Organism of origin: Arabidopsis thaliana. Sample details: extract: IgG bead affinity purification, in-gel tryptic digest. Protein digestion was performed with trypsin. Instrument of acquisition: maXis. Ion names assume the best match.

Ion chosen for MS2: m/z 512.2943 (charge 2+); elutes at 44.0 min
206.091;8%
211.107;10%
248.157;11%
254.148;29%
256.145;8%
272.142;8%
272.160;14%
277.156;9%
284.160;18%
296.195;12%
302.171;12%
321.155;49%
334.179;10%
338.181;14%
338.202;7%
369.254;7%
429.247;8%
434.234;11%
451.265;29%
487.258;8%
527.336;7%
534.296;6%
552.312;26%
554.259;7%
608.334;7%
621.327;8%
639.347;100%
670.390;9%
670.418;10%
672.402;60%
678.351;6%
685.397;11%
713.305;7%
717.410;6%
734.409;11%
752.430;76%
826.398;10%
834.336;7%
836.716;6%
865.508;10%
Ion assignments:
m/z 639.347: y5
m/z 752.430: y6
m/z 321.155: y2-NH3
m/z 451.265: y3
m/z 254.148: b3-H2O
m/z 552.312: y4
m/z 284.160: int LST-H2O
m/z 338.181: y2
m/z 272.160: b3
m/z 302.171: int LST
m/z 734.409: y6-H2O
m/z 434.234: y3-NH3
m/z 865.508: y7
m/z 277.156: int LY
m/z 621.327: y5-H2O
m/z 534.296: y4-H2O
Suggested sequence: ASLLSTLYR
Certainty: firm, 99%
Next best: none
Modifications: none | Cleavages seen: 6 of 8 | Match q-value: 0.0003